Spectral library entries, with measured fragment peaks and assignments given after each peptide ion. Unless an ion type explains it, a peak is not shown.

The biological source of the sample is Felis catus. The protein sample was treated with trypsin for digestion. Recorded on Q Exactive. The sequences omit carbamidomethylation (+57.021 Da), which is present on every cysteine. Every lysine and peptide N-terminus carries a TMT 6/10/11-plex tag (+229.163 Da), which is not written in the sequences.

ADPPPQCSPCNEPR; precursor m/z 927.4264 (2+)
1438.623: 55.9% y12
1341.570: 7.0% y11
1244.526: 6.8% y10
1019.406: 1.8% y8
918.917: 1.5% precursor-NH3^2
772.342: 2.8% y6
719.810: 5.4% y12^2
671.289: 7.9% y11^2
622.761: 1.3% y10^2
570.234: 1.5% int. PPQCS
513.287: 4.8% b3
501.174: 3.4% int. PCNE
416.234: 100.0% b2
372.136: 1.3% int. PCN
323.171: 1.3% int. PPQ
301.207: 10.2% b1
273.213: 9.8% a1
272.172: 17.3% y2
258.091: 1.1% int. PC
255.146: 3.9% y2-NH3
230.170: 15.6% intact tag
226.119: 1.5% int. PQ
175.119: 4.0% y1
Estimated probability: 99%

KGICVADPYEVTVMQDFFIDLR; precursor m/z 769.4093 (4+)
1184.564: 15.3% y9
1053.524: 14.5% y8
887.482: 5.9% b12-H2O^2
810.445: 10.5% y6
796.433: 26.6% b10^2
731.908: 30.9% b9^2
650.376: 18.3% b8^2
601.854: 100.0% b7^2
508.821: 6.4% b5^2
459.286: 12.2% b4^2
390.166: 6.6% int. PYE
288.203: 39.6% y2
230.170: 41.5% intact tag
201.123: 15.8% int. VT
183.113: 6.5% int. VT-H2O
175.120: 17.1% y1
173.129: 16.8% int. VT-CO
136.076: 80.6% Imm-Y
120.081: 39.5% Imm-F
104.053: 6.3% Imm-M
102.055: 14.6% Imm-E
Estimated probability: 99%